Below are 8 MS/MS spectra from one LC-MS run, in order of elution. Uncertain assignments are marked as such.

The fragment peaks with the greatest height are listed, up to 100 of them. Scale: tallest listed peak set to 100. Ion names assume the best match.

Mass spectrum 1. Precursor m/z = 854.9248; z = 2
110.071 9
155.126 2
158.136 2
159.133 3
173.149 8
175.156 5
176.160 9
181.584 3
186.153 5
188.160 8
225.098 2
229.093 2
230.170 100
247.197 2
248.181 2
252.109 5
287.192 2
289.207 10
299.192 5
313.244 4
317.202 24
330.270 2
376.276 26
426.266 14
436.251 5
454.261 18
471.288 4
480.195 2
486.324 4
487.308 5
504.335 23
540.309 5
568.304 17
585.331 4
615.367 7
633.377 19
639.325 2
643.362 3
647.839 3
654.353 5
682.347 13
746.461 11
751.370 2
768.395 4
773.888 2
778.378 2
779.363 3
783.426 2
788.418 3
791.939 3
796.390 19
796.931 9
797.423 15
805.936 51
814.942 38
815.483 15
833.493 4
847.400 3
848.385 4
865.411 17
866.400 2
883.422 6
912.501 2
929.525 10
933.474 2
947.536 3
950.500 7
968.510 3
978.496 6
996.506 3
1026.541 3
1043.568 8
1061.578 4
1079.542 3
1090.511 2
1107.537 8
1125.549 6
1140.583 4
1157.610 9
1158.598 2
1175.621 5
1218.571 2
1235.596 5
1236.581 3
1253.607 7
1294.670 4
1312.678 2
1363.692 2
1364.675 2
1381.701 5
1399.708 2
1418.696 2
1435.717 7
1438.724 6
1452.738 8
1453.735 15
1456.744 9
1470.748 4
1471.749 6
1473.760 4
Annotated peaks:
* 376.276 = y_1 +K[TMT6plex]
* 504.335 = y_2 +Q
* 633.377 = y_3 +E
* 746.461 = y_4 +I
* 317.202 = b_1 +[TMT6plex]-S
* 454.261 = b_2 +H
* 568.304 = b_3 +N
* 682.347 = b_4 +N
* 796.390 = b_5 +N
* 486.324 = y_2-H2O
* 487.308 = y_2-NH3
* 615.367 = y_3-H2O
* 815.483 = y_5-H3PO4
* 929.525 = y_6-H3PO4
* 1043.568 = y_7-H3PO4
* 1157.610 = y_8-H3PO4
* 1294.670 = y_9-H3PO4
* 647.839 = y_9-H3PO4++
* 436.251 = b_2-H2O
* 778.378 = b_5-H2O
* 779.363 = b_5-NH3
* 865.411 = b_6-H3PO4
* 978.496 = b_7-H3PO4
* 1107.537 = b_8-H3PO4
* 1235.596 = b_9-H3PO4
* 289.207 = a_1
* 426.266 = a_2
* 540.309 = a_3
* 654.353 = a_4
* 768.395 = a_5
* 805.936 = precursor-H3PO4++
* 229.093 = int NN
* 252.109 = int HN
* 480.195 = int HNNN
* 110.071 = imm. H
* 230.170 = tag ion
Sequence: [TMT6plex]-SHNNNS[Phospho]IEQK[TMT6plex] (prob. 0.99)
Calculated mass: 1707.8347 Da
Mass error: +0.2 ppm
Observed mass: 1707.835 Da

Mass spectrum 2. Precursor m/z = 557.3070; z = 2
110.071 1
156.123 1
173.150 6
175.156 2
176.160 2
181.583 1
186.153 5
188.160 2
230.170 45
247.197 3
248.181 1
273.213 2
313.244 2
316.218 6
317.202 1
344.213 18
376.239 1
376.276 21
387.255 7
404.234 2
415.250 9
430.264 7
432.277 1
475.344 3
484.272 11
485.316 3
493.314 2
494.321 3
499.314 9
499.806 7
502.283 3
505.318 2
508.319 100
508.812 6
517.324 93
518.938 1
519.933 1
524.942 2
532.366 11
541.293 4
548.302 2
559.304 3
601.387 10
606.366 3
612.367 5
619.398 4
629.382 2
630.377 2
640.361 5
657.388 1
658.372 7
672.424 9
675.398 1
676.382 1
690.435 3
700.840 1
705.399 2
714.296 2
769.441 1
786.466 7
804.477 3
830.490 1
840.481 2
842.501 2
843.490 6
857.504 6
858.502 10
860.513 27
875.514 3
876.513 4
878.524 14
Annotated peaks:
* 376.276 = y_1 +K[TMT6plex]
* 344.213 = b_2 +[TMT6plex]-GG
* 672.424 = y_5-H3PO4
* 640.361 = b_6-H3PO4
* 316.218 = a_2
* 508.319 = precursor-H3PO4++
* 548.302 = precursor-H2O++
* 230.170 = tag ion
Sequence: [TMT6plex]-GGVS[Phospho]GAK[TMT6plex] (prob. 0.80)
Observed mass: 1112.599 Da

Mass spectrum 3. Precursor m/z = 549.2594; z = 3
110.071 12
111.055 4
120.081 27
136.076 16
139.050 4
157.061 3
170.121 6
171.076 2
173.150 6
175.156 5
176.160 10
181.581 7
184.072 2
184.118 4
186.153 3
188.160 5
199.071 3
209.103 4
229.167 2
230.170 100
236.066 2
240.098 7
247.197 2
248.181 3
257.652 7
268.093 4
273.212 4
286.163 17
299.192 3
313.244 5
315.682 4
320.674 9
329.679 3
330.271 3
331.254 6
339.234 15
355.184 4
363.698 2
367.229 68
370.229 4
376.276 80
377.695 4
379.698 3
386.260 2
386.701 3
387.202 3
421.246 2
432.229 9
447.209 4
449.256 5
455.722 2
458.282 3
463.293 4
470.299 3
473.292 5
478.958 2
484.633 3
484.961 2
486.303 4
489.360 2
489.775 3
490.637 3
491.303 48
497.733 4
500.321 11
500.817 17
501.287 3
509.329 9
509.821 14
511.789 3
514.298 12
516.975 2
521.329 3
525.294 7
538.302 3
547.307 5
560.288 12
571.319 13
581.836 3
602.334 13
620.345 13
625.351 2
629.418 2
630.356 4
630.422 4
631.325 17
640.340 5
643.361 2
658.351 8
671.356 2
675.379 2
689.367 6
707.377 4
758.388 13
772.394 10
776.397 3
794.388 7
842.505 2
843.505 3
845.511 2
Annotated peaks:
* 376.276 = y_1 +K[TMT6plex]
* 491.303 = y_2 +D
* 620.345 = y_3 +E
* 707.377 = y_4 +S
* 367.229 = b_1 +[TMT6plex]-H
* 184.118 = b_1++
* 514.298 = b_2 +F
* 257.652 = b_2++
* 571.319 = b_3 +G
* 286.163 = b_3++
* 658.351 = b_4 +S
* 329.679 = b_4++
* 772.394 = b_5 +N
* 386.701 = b_5++
* 473.292 = y_2-H2O
* 602.334 = y_3-H2O
* 689.367 = y_4-H2O
* 776.397 = y_5-H3PO4
* 640.340 = b_4-H2O
* 320.674 = b_4-H2O++
* 377.695 = b_5-H2O++
* 339.234 = a_1
* 486.303 = a_2
* 630.356 = a_4
* 110.071 = imm. H
* 120.081 = imm. F
* 230.170 = tag ion
Sequence: [TMT6plex]-HFGSNS[Phospho]SEDK[TMT6plex] (prob. 0.90); or [TMT6plex]-HFGSNSS[Phospho]EDK[TMT6plex] (prob. 0.10)
Same sequence; the site is what is uncertain.
Calculated mass: 1644.7551 Da
Mass error: +0.8 ppm
Observed mass: 1644.756 Da

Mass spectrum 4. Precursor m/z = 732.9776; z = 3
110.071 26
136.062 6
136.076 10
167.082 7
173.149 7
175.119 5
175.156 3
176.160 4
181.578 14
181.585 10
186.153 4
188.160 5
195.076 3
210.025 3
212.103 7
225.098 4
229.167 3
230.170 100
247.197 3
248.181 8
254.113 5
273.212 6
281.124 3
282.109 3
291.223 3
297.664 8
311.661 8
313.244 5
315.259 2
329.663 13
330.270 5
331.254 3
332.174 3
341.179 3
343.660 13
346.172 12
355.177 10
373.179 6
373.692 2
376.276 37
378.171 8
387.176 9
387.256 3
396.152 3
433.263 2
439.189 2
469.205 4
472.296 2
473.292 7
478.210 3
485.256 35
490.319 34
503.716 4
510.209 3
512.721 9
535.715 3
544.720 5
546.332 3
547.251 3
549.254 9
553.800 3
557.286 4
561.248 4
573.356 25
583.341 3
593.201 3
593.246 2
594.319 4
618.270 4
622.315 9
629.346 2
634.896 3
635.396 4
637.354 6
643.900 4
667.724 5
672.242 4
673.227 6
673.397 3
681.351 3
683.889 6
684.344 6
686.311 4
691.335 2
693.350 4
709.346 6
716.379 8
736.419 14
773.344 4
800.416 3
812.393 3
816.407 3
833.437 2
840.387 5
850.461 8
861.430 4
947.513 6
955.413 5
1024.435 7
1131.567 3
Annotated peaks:
* 376.276 = y_1 +K[TMT6plex]
* 490.319 = y_2 +N
* 637.354 = y_3 +M[Oxidation]
* 800.416 = y_4 +Y
* 549.254 = b_3 +[TMT6plex]-M[Oxidation]GD
* 686.311 = b_4 +H
* 343.660 = b_4++
* 773.344 = b_5 +S
* 387.176 = b_5++
* 510.209 = b_7++ +MD
* 473.292 = y_2-NH3
* 573.356 = y_3-CH4SO
* 736.419 = y_4-CH4SO
* 850.461 = y_5-CH4SO
* 947.513 = y_6-CH4SO
* 485.256 = b_3-CH4SO
* 622.315 = b_4-CH4SO
* 709.346 = b_5-CH4SO
* 378.171 = b_5-H2O++
* 840.387 = b_6-CH4SO
* 955.413 = b_7-CH4SO
* 544.720 = b_8-H3PO4++
* 593.246 = b_9-H3PO4++
* 110.071 = imm. H
* 136.076 = imm. Y
* 230.170 = tag ion
Sequence: [TMT6plex]-M[Oxidation]GDHSMDS[Phospho]PNYM[Oxidation]NK[TMT6plex] (prob. 0.99)
Calculated mass: 2195.9093 Da
Mass error: +0.8 ppm
Observed mass: 2195.911 Da

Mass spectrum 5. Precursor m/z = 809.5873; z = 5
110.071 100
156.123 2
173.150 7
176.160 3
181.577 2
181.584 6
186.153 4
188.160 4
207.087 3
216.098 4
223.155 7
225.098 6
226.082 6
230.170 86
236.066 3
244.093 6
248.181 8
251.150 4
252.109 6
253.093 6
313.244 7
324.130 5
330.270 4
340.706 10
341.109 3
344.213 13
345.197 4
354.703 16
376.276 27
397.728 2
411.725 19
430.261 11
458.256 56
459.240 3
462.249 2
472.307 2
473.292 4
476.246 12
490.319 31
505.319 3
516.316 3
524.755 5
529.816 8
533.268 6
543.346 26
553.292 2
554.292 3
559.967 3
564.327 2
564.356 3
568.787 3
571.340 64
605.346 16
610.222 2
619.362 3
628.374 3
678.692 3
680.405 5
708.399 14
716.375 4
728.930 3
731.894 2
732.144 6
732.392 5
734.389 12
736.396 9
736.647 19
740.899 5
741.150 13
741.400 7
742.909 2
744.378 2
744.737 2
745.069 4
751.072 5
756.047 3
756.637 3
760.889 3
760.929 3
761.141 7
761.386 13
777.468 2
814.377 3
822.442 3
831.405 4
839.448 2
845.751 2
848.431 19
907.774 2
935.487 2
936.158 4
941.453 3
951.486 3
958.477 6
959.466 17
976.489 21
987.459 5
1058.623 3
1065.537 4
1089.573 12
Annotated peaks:
* 376.276 = y_1 +K[TMT6plex]
* 490.319 = y_2 +N
* 605.346 = y_3 +D
* 734.389 = y_4 +E
* 848.431 = y_5 +N
* 976.489 = y_6 +Q
* 1089.573 = y_7 +I
* 344.213 = b_1 +[TMT6plex]-N
* 458.256 = b_2 +N
* 571.340 = b_3 +L
* 708.399 = b_4 +H
* 354.703 = b_4++
* 822.442 = b_5 +N
* 411.725 = b_5++
* 951.486 = b_6 +E
* 476.246 = b_6++
* 1065.537 = b_7 +N
* 533.268 = b_7++
* 568.787 = b_8++ +A
* 472.307 = y_2-H2O
* 473.292 = y_2-NH3
* 716.375 = y_4-H2O
* 831.405 = y_5-NH3
* 958.477 = y_6-H2O
* 959.466 = y_6-NH3
* 524.755 = b_7-NH3++
* 430.261 = a_2
* 543.346 = a_3
* 680.405 = a_4
* 216.098 = int NT
* 223.155 = int LH-CO
* 225.098 = int DH-CO
* 226.082 = int NE-H2O
* 244.093 = int NE
* 251.150 = int LH
* 252.109 = int HN
* 253.093 = int DH
* 324.130 = int ADH
* 110.071 = imm. H
* 230.170 = tag ion
Sequence: [TMT6plex]-NNLHNENAS[Phospho]NK[TMT6plex]LNENTGNDADHIQNEDNK[TMT6plex] (prob. 0.60); or [TMT6plex]-NNLHNENASNK[TMT6plex]LNENT[Phospho]GNDADHIQNEDNK[TMT6plex] (prob. 0.35)
Same sequence; the site is what is uncertain.
Observed mass: 4042.900 Da

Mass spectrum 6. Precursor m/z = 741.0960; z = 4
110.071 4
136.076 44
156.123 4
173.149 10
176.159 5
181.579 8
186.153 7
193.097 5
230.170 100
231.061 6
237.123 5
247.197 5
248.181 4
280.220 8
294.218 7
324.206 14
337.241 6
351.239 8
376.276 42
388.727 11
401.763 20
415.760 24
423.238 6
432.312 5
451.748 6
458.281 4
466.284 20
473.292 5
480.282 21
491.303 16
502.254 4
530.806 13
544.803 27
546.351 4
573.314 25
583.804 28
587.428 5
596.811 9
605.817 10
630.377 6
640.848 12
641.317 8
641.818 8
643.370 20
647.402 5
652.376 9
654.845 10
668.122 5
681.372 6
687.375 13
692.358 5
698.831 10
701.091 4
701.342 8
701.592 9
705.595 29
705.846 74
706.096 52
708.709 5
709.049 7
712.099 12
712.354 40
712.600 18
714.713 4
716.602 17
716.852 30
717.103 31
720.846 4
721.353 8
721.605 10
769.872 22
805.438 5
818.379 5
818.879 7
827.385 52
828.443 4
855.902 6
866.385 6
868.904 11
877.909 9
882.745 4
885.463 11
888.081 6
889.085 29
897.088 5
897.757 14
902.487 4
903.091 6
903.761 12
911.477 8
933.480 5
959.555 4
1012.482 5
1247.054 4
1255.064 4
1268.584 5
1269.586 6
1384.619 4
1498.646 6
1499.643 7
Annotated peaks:
* 376.276 = y_1 +K[TMT6plex]
* 491.303 = y_2 +D
* 647.402 = y_3 +R
* 324.206 = y_3++
* 388.727 = y_4++ +E
* 587.428 = b_1 +[TMT6plex]-K[TMT6plex]
* 294.218 = b_1++
* 351.239 = b_2++ +N
* 415.760 = b_3++ +E
* 959.555 = b_4 +E
* 480.282 = b_4++
* 544.803 = b_5++ +E
* 573.314 = b_6++ +G
* 654.845 = b_7++ +Y
* 712.354 = b_8++ +D
* 769.872 = b_9++ +D
* 827.385 = b_10++ +D
* 877.909 = b_11++ +T
* 473.292 = y_2-H2O
* 630.377 = y_3-NH3
* 423.238 = y_5-H3PO4++
* 605.817 = y_8-H3PO4++
* 720.846 = y_10-H3PO4++
* 818.379 = b_10-H2O++
* 818.879 = b_10-NH3++
* 868.904 = b_11-H2O++
* 716.602 = precursor-H3PO4++++
* 136.076 = imm. Y
* 230.170 = tag ion
* 716.852 = precursor-H3PO4++++ isotope
* 717.103 = precursor-H3PO4++++ 2nd isotope
* 721.353 = y_10-H3PO4++ isotope
Sequence: [TMT6plex]-K[TMT6plex]NEEEGYDDDTYTS[Phospho]ERDK[TMT6plex] (prob. 0.85); or [TMT6plex]-K[TMT6plex]NEEEGYDDDTYT[Phospho]SERDK[TMT6plex] (prob. 0.05)
Same sequence; the site is what is uncertain.
Calculated mass: 2960.3533 Da
Mass error: +0.5 ppm
Observed mass: 2960.355 Da

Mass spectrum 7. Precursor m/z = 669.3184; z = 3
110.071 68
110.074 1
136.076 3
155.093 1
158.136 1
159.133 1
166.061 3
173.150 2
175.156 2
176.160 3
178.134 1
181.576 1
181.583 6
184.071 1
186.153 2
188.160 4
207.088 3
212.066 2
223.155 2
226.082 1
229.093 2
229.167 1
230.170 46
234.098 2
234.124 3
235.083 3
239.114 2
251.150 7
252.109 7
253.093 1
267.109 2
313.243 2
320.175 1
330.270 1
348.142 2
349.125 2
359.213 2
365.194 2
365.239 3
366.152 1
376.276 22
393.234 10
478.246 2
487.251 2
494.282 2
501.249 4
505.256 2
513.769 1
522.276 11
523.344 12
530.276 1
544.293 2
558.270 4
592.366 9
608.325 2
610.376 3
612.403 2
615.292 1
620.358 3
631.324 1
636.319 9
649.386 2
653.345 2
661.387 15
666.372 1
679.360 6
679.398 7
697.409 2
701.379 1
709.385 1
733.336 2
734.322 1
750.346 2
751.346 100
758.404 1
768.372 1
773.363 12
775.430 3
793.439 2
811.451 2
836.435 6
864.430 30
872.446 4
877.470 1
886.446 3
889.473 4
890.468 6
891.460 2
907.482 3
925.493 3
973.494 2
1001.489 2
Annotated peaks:
* 376.276 = y_1 +K[TMT6plex]
* 523.344 = y_2 +F
* 610.376 = y_3 +S
* 393.234 = b_1 +[TMT6plex]-Y
* 522.276 = b_2 +E
* 636.319 = b_3 +N
* 751.346 = b_4 +D
* 864.430 = b_5 +L
* 1001.489 = b_6 +H
* 501.249 = b_6++
* 558.270 = b_7++ +N
* 615.292 = b_8++ +N
* 592.366 = y_3-H2O
* 679.398 = y_4-H3PO4
* 793.439 = y_5-H3PO4
* 907.482 = y_6-H3PO4
* 733.336 = b_4-H2O
* 734.322 = b_4-NH3
* 365.239 = a_1
* 494.282 = a_2
* 608.325 = a_3
* 836.435 = a_5
* 973.494 = a_6
* 223.155 = int LH-CO
* 229.093 = int NN
* 251.150 = int LH
* 252.109 = int HN
* 365.194 = int LHN
* 366.152 = int HNN
* 110.071 = imm. H
* 136.076 = imm. Y
* 230.170 = tag ion
Sequence: [TMT6plex]-YENDLHNNS[Phospho]SFK[TMT6plex] (prob. 0.75); or [TMT6plex]-YENDLHNNSS[Phospho]FK[TMT6plex] (prob. 0.25)
Same sequence; the site is what is uncertain.
Observed mass: 2004.933 Da

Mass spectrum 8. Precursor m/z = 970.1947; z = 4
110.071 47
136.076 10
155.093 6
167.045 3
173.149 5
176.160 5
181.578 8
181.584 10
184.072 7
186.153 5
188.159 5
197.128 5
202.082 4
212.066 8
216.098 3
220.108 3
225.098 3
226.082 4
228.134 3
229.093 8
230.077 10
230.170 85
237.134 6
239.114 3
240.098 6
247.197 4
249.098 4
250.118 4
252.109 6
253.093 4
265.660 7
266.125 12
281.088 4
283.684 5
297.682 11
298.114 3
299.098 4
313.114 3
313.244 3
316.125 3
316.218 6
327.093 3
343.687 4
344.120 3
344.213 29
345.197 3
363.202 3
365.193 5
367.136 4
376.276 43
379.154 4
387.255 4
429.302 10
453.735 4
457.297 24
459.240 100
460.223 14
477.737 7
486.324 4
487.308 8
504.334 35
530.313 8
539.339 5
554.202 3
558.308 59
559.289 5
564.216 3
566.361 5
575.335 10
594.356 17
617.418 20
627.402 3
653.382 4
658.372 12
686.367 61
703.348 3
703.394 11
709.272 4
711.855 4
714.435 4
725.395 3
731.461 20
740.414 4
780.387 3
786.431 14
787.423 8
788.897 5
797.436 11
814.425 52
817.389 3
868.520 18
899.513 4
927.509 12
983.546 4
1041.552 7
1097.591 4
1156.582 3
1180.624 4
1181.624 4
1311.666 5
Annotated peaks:
* 376.276 = y_1 +K[TMT6plex]
* 504.334 = y_2 +Q
* 617.418 = y_3 +I
* 731.461 = y_4 +N
* 868.520 = y_5 +H
* 983.546 = y_6 +D
* 1097.591 = y_7 +N
* 344.213 = b_1 +[TMT6plex]-N
* 459.240 = b_2 +D
* 558.308 = b_3 +V
* 686.367 = b_4 +Q
* 814.425 = b_5 +Q
* 927.509 = b_6 +I
* 1041.552 = b_7 +N
* 486.324 = y_2-H2O
* 487.308 = y_2-NH3
* 714.435 = y_4-NH3
* 1180.624 = y_8-H3PO4
* 1311.666 = y_9-H3PO4
* 788.897 = y_11-H3PO4++
* 316.218 = a_1
* 530.313 = a_3
* 658.372 = a_4
* 786.431 = a_5
* 899.513 = a_6
* 184.072 = int NS-H2O
* 202.082 = int NS
* 216.098 = int SQ
* 225.098 = int DH-CO
* 228.134 = int VQ
* 229.093 = int NN
* 230.077 = int ND
* 237.134 = int VH
* 252.109 = int HN
* 253.093 = int DH
* 266.125 = int HQ
* 298.114 = int NNS-H2O
* 316.125 = int NNS
* 344.120 = int NND
* 365.193 = int VHQ
* 367.136 = int NDH
* 110.071 = imm. H
* 136.076 = imm. Y
* 230.170 = tag ion
* 1181.624 = y_8-H3PO4 isotope
Sequence: [TMT6plex]-NDVQQINNSQNNNDNYVHQMT[Phospho]NDHNIQK[TMT6plex] (prob. 0.95)
Calculated mass: 3876.7641 Da
Mass error: -3.7 ppm
Observed mass: 3876.750 Da

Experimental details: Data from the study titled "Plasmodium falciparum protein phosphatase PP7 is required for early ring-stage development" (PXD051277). Taxon: Plasmodium falciparum 3D7. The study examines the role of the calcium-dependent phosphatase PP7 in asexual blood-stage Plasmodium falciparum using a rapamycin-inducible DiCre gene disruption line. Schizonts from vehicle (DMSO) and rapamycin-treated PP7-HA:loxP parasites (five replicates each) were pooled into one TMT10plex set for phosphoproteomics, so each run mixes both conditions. Sample conditions: strain: 3D7 DiCre PP7-HA:loxP; material: schizonts (saponin-lysed parasite pellet); medium: RPMI 1640 with Albumax II in human erythrocytes; extract: SMOAC phosphopeptide enrichment, basic reversed-phase fractionation; tmt channels: vehicle (DMSO) vs rapamycin-induced PP7 disruption, 5 each; fraction: fraction 4. The digesting enzyme was trypsin. Data were collected with HCD fragmentation on Orbitrap Eclipse.